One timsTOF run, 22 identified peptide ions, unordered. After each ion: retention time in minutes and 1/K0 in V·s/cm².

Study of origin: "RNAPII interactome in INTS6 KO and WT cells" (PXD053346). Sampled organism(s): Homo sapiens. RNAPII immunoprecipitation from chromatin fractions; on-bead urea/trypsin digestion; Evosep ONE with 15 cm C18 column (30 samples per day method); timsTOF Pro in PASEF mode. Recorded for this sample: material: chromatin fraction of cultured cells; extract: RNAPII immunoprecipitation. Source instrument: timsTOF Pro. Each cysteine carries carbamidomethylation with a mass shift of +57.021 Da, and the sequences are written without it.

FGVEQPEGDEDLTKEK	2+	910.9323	17.4	1.075
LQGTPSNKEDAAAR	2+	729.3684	6.7	0.956
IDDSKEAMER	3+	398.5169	7.7	0.733
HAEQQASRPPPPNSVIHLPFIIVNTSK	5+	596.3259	31.3	0.904
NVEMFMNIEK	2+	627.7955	29.1	0.918
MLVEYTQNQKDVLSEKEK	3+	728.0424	17.6	0.948
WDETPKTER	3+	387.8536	9.1	0.762
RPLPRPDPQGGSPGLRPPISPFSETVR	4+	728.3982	24.4	0.972
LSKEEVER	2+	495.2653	9.0	0.811
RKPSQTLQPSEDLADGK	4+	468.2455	11.9	0.778
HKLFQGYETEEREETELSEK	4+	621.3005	17.2	0.877
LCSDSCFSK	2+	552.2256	11.2	0.839
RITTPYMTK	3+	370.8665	13.0	0.733
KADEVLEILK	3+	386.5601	25.4	0.704
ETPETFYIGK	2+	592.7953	22.9	0.883
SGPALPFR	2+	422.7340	22.8	0.762
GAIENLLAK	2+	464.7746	25.2	0.805
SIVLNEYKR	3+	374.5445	14.6	0.709
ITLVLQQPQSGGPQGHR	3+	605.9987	20.9	0.823
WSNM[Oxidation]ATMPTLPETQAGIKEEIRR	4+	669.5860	25.3	0.899
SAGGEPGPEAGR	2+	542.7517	6.8	0.800
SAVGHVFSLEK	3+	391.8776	19.2	0.777